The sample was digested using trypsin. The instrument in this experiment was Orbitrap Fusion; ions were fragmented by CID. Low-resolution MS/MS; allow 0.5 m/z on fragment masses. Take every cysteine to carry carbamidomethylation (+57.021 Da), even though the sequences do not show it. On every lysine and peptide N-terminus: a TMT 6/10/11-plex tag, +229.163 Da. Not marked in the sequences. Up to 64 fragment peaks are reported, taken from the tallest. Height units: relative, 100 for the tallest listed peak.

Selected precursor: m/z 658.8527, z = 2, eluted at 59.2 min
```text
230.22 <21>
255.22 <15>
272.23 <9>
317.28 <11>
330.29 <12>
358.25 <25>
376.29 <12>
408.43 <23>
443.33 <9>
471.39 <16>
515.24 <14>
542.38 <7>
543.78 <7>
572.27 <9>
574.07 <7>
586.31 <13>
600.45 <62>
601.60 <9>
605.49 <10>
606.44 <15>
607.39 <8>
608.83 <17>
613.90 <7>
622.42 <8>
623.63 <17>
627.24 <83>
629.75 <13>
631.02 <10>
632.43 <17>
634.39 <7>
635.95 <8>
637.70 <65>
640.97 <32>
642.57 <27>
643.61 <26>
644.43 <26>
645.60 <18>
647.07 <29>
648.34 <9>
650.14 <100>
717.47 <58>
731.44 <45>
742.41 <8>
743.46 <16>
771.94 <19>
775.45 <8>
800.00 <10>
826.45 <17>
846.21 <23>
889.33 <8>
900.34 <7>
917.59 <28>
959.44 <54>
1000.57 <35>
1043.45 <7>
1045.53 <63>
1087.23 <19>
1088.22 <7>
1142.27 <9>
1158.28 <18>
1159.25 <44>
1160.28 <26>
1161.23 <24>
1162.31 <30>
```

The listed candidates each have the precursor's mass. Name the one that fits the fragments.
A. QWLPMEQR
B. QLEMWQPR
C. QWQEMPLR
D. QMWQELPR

B (QLEMWQPR).

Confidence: firm, 99%
Fragment assignments:
  650.14 prec-H2O(2+)
  1045.53 b6
  600.45 b3
  717.47 y5
  959.44 y7
  731.44 b4
  917.59 b5
  358.25 b1
  846.21 y6
  471.39 b2
  255.22 y2-NH3
  586.31 y4
  330.29 a1
  601.60 b3+i
  272.23 y2
  443.33 a2
  572.27 a3
  900.34 b5-NH3